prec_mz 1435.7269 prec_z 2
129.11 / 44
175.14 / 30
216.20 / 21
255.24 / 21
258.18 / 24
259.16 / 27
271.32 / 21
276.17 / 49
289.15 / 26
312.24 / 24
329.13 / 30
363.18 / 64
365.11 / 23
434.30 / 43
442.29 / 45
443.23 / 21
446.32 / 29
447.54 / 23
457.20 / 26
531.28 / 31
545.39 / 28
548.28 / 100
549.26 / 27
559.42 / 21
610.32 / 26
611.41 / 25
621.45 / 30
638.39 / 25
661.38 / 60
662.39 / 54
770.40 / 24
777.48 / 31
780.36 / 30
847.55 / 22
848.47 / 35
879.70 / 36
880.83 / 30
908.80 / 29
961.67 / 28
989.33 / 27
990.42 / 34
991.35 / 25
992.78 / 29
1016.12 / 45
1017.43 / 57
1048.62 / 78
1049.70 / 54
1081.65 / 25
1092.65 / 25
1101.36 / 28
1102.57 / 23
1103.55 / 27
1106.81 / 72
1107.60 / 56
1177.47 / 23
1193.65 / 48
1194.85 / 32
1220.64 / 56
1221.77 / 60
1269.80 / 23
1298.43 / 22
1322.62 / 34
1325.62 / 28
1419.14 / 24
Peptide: VEGRPVGIVANQPTQFAGC[Carbamidomethyl]LDINASEK 0.98
Mods: carbamidomethylation on C19
Share of listed intensity explained: 35%
Backbone bonds with an ion: 11 of 26
From protein: Propionyl-CoA carboxylase beta chain (MSMEG_1813, A0QTE7)
Residues: 338-364
Order not shown by the fragments: V1-R4, P5-V6, G7-N11, T14-F16, A17-D21, E26-K27
Annotated peaks:
129.11 / 44 = y1-H2O
175.14 / 30 = n/a
216.20 / 21 = n/a
255.24 / 21 = n/a
258.18 / 24 = a3 or y2-H2O
259.16 / 27 = y2-NH3
271.32 / 21 = n/a
276.17 / 49 = y2
289.15 / 26 = n/a
312.24 / 24 = n/a
329.13 / 30 = n/a
363.18 / 64 = y3
365.11 / 23 = n/a
434.30 / 43 = y4
442.29 / 45 = b4
443.23 / 21 = n/a
446.32 / 29 = n/a
447.54 / 23 = n/a
457.20 / 26 = n/a
531.28 / 31 = y5-NH3
545.39 / 28 = n/a
548.28 / 100 = y5
549.26 / 27 = y5 13C
559.42 / 21 = n/a
610.32 / 26 = a6
611.41 / 25 = n/a
621.45 / 30 = b6-NH3
638.39 / 25 = b6
661.38 / 60 = y6
662.39 / 54 = n/a
770.40 / 24 = n/a
777.48 / 31 = y14++
780.36 / 30 = n/a
847.55 / 22 = b16++
848.47 / 35 = n/a
879.70 / 36 = n/a
880.83 / 30 = n/a
908.80 / 29 = n/a
961.67 / 28 = b10-NH3
989.33 / 27 = n/a
990.42 / 34 = n/a
991.35 / 25 = n/a
992.78 / 29 = n/a
1016.12 / 45 = n/a
1017.43 / 57 = n/a
1048.62 / 78 = n/a
1049.70 / 54 = n/a
1081.65 / 25 = n/a
1092.65 / 25 = b11
1101.36 / 28 = n/a
1102.57 / 23 = n/a
1103.55 / 27 = n/a
1106.81 / 72 = n/a
1107.60 / 56 = n/a
1177.47 / 23 = y11
1193.65 / 48 = n/a
1194.85 / 32 = n/a
1220.64 / 56 = b12
1221.77 / 60 = n/a
1269.80 / 23 = n/a
1298.43 / 22 = n/a
1322.62 / 34 = n/a
1325.62 / 28 = n/a
1419.14 / 24 = n/a

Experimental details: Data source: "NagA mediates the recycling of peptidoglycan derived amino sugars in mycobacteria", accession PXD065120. Species: Mycolicibacterium smegmatis. Experimental condition: material: whole cells; medium: Middlebrook 7H9; time: mid-exponential phase (OD600 0.8); genotype: nagA deletion mutant. Proteins were cut into peptides with trypsin. The peptides were measured on Orbitrap Fusion. MS2 resolution: low (0.5 m/z tolerance).